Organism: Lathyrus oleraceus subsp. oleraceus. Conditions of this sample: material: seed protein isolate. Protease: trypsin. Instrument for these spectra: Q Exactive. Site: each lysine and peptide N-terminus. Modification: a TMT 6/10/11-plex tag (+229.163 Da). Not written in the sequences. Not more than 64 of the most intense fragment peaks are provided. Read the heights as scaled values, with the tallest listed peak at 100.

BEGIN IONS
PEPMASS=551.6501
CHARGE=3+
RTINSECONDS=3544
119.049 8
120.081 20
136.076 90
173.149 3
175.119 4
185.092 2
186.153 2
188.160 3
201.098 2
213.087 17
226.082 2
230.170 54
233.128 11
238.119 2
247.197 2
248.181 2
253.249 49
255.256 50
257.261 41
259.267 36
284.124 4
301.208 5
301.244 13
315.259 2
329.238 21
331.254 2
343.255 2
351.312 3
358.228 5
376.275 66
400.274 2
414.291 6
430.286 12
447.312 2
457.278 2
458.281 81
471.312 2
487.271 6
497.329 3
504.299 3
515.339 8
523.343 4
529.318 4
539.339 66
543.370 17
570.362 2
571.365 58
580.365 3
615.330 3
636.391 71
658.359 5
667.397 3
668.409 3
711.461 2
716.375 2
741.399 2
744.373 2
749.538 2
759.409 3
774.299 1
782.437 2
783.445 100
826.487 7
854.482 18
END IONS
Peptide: VELPDAYPYK 0.99
Mods: only the fixed ones; Chemical formula: C73[13C]8H123N13[15N]2O21; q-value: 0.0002; Precursor neutral mass: 1651.928 Da; Residues whose order the peaks leave open: P4-D5
Ion assignments:
136.076: Y immonium
185.092: int(PD-CO)
213.087: int(PD)
230.170: intact tag
284.124: int(PDA)
301.244: a1
329.238: b1
376.275: y1
430.286: a2
458.281: b2
539.339: y2
543.370: a3
571.365: b3
636.391: y3
783.445: b5
826.487: a6
854.482: b6